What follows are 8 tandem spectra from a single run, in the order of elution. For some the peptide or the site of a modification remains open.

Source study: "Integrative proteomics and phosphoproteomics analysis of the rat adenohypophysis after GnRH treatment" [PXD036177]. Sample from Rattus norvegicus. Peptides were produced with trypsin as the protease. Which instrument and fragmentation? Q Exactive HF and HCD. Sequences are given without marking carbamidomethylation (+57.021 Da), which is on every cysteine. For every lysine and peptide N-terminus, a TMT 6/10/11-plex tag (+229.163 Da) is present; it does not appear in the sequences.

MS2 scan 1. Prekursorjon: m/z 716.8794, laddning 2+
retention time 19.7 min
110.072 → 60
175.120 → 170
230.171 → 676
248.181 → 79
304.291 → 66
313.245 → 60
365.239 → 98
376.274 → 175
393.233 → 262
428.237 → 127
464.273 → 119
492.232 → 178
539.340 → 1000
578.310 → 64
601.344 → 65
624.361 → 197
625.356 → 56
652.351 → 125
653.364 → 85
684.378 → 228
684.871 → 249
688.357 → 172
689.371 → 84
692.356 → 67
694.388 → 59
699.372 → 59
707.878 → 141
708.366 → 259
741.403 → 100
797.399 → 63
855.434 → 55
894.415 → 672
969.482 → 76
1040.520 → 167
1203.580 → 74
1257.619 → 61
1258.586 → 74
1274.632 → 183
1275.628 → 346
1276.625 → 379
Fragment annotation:
539.340 → y2
230.171 → cleaved tag
894.415 → b6
393.233 → b1
708.366 → precursor-NH3^2
376.274 → y1
1040.520 → y7
707.878 → precursor-H2O^2
464.273 → b2
741.403 → y4
365.239 → a1
969.482 → y6
692.356 → b4
578.310 → b3
855.434 → y5
Call: YANNSN(deam)YK
Confidence: 99%
Other candidates: n/a

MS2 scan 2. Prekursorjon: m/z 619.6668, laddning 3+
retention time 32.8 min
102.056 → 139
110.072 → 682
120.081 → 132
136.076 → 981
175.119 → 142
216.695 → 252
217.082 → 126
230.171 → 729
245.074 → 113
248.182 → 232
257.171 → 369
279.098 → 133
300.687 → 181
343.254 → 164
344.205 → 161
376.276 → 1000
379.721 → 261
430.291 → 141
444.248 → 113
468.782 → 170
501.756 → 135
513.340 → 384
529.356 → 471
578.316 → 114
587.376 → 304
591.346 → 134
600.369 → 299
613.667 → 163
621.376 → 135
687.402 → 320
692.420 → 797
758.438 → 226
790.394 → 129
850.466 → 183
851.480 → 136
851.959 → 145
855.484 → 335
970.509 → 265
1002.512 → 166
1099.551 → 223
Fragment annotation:
376.276 → y1
136.076 → imm(Y)
692.420 → b4
230.171 → cleaved tag
110.072 → imm(H)
529.356 → b3
513.340 → y2
257.171 → y2^2
855.484 → b5
687.402 → y4
600.369 → y3
970.509 → b6
379.721 → y5^2
758.438 → y5
1099.551 → b7
300.687 → y3^2
1002.512 → y7
343.254 → b1
613.667 → precursor-H2O^3
344.205 → y4^2
430.291 → b2
102.056 → imm(E)
501.756 → y7^2
279.098 → YN(deam) internal
444.248 → y6^2
Call: ISVYYN(deam)EASSHK
Confidence: 99%
Other candidates: n/a

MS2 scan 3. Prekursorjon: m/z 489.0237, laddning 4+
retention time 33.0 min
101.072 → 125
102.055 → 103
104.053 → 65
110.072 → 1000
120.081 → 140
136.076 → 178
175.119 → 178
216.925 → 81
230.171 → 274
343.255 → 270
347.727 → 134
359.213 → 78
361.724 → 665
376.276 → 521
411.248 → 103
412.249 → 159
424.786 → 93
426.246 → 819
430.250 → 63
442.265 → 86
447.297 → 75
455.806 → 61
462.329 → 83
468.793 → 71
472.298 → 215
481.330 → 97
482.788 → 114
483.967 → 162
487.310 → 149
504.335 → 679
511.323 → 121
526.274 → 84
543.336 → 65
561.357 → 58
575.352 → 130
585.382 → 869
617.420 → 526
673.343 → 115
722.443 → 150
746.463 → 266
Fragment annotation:
110.072 → imm(H)
230.171 → cleaved tag
343.255 → b1
175.119 → y1
120.081 → imm(F)
575.352 → b8^2
101.072 → imm(Q)
511.323 → b7^2
673.343 → y5
411.248 → y3
526.274 → y4
447.297 → b6^2
104.053 → imm(M)
Call: IRPLPSQQMFDHVR
Confidence: 95%
Other candidates: n/a

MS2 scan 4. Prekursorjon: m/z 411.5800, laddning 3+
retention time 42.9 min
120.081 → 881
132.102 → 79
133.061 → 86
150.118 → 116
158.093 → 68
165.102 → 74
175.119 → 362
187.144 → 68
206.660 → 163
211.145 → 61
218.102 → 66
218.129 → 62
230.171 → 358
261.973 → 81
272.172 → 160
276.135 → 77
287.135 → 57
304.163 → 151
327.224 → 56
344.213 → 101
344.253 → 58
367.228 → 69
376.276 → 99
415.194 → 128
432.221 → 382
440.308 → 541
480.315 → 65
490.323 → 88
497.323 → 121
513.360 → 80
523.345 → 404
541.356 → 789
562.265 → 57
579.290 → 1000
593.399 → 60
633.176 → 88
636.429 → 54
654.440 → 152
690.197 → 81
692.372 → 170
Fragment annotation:
579.290 → y4
120.081 → imm(F)
541.356 → b3
440.308 → b2
523.345 → b3-H2O
432.221 → y3
175.119 → y1
230.171 → cleaved tag
692.372 → y5
654.440 → b4
304.163 → y2
415.194 → y3-NH3
513.360 → a3
276.135 → FQ internal
158.093 → y1-NH3
562.265 → y4-NH3
287.135 → y2-NH3
327.224 → b1
636.429 → b4-H2O
Call: PITIFQER
Confidence: 99%
Other candidates: n/a

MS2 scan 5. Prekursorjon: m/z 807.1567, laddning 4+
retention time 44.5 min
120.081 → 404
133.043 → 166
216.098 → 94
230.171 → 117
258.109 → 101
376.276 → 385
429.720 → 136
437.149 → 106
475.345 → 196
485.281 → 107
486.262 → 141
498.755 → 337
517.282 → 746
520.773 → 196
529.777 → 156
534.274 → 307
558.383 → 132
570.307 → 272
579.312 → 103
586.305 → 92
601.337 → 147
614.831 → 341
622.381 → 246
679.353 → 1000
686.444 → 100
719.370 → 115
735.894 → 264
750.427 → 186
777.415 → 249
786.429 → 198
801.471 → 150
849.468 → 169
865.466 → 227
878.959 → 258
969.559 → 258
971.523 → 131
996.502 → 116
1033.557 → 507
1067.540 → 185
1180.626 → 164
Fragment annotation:
679.353 → b10^2
517.282 → y7^2
1033.557 → y7
120.081 → imm(F)
376.276 → y1
614.831 → b9^2
570.307 → b8-H2O^2
735.894 → b11^2
878.959 → b14^2
969.559 → y7-CH4SO
777.415 → b12-H2O^2
622.381 → y3
865.466 → y5
475.345 → y2
520.773 → b7-H2O^2
133.043 → imm(C(cam))
529.777 → b7^2
801.471 → y5-CH4SO
486.262 → b6^2
429.720 → b5^2
558.383 → y3-CH4SO
971.523 → b6
230.171 → cleaved tag
485.281 → y7-CH4SO^2
437.149 → CFE internal
579.312 → b8^2
258.109 → EQ internal
686.444 → y4-CH4SO
216.098 → TN internal
Call: AYHEQLSVAEITNACFEPAN(deam)QM(ox)VK
Confidence: 90%
Other candidates: AYHEQLSVAEITNACFEPANQ(deam)M(ox)VK (confidence 10%)
The fragments leave the site open.

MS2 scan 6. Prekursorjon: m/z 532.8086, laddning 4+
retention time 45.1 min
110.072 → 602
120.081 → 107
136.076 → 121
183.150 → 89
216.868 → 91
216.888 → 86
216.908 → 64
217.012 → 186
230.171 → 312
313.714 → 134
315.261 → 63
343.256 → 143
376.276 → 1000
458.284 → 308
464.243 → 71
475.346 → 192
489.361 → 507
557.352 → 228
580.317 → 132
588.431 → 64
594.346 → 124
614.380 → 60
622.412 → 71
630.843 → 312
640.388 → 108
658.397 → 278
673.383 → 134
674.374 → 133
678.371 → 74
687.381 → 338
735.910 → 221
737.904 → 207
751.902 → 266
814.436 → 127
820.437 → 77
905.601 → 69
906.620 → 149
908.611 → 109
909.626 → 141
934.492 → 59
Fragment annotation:
376.276 → y1
110.072 → imm(H)
489.361 → y2
687.381 → y10^2
230.171 → cleaved tag
630.843 → y9^2
458.284 → b2
658.397 → b4
557.352 → b3
735.910 → y11^2
343.256 → b1
313.714 → y3^2
580.317 → y8^2
640.388 → b4-H2O
820.437 → b13^2
678.371 → y10-H2O^2
315.261 → a1
Call: LDVTPLTGVPEEHIK with a sodium ion in place of a proton (+21.982 Da) (unlocalised)
Confidence: 90%
Other candidates: n/a

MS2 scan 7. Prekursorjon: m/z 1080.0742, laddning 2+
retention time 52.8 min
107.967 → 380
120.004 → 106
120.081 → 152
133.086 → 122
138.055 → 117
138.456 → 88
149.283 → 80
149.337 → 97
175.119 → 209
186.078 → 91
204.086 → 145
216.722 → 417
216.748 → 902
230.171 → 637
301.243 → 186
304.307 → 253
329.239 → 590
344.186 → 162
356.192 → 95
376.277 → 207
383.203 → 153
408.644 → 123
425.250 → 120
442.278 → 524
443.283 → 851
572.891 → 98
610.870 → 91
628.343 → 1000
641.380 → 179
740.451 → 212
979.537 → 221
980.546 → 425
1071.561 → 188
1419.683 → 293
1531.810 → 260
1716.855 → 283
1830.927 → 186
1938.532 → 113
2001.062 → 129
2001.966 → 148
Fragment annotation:
628.343 → y6
443.283 → b2
230.171 → cleaved tag
329.239 → b1
442.278 → y4
1419.683 → y13
1716.855 → y16
1531.810 → b12
740.451 → b5
175.119 → y1
1071.561 → precursor-NH3^2
301.243 → a1
641.380 → b4
120.081 → imm(F)
425.250 → y4-NH3
Call: VNPTVFFDIT(-h2o)ADGEPLGR
Confidence: 20%
Other candidates: VNPTVFFDITAD(-h2o)GEPLGR (confidence 10%); VNPTVFFD(-h2o)ITADGEPLGR (confidence 10%)
The fragments leave the site open.

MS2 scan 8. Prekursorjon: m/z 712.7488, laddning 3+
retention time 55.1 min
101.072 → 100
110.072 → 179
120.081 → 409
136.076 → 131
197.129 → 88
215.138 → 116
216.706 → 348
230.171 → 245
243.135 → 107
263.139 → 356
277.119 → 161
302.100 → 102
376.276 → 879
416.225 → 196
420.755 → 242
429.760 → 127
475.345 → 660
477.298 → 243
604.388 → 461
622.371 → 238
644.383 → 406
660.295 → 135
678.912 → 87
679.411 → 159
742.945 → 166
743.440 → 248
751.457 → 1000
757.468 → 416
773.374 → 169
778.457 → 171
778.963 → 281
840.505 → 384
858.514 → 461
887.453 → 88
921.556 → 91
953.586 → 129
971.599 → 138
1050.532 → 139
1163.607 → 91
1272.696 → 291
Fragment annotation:
751.457 → y4
376.276 → y1
475.345 → y2
604.388 → y3
858.514 → b6
757.468 → b5
120.081 → imm(F)
644.383 → b4
840.505 → b6-H2O
1272.696 → b10
230.171 → cleaved tag
277.119 → FE internal
971.599 → b7
953.586 → b7-H2O
215.138 → LT internal
243.135 → IE internal
302.100 → EDG internal
921.556 → y6
197.129 → LT-H2O internal
Call: DVSILTIEDGIFEVK
Confidence: 99%
Other candidates: n/a